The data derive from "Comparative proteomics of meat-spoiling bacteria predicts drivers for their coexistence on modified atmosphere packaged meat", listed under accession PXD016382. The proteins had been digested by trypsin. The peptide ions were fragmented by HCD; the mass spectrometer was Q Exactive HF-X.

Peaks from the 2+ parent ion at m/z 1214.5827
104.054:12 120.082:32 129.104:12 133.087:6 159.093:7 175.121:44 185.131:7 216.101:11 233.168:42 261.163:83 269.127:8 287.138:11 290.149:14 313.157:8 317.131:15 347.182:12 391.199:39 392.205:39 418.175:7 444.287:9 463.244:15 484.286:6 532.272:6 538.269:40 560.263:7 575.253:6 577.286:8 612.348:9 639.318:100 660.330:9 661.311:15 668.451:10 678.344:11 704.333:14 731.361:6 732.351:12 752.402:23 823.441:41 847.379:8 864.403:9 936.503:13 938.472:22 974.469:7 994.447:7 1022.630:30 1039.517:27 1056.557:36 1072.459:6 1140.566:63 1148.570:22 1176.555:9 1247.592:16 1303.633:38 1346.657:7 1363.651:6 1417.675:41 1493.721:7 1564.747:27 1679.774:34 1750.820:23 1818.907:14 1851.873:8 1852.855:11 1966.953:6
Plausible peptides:
1) FLMANTADFNYTTDAITFTDR	0.90
Chemical formula: C108H158N26O36S
Cleavages seen: 19 of 20
Measured neutral mass: 2427.151 Da
Peak identities:
y1: 175.121
y2: 290.149
y3: 391.199
y4: 538.269
y5: 639.318
y6: 752.402
y7: 823.441
y8: 938.472
y9: 1039.517
y10: 1140.566
y11: 1303.633
y12: 1417.675
y13: 1564.747
y14: 1679.774
y15: 1750.820
y16: 1851.873
b2: 261.163
b3: 392.205
b4: 463.244
b5: 577.286
b8: 864.403
b5-NH3: 560.263
b6-H2O: 660.330
b6-NH3: 661.311
b7-H2O: 731.361
b7-NH3: 732.351
b8-NH3: 847.379
b9-NH3: 994.447
a2: 233.168
int AI: 185.131
int NT: 216.101
int ANT-H2O: 269.127
int ANT: 287.138
int MAN: 317.131
immonium M: 104.054
immonium F: 120.082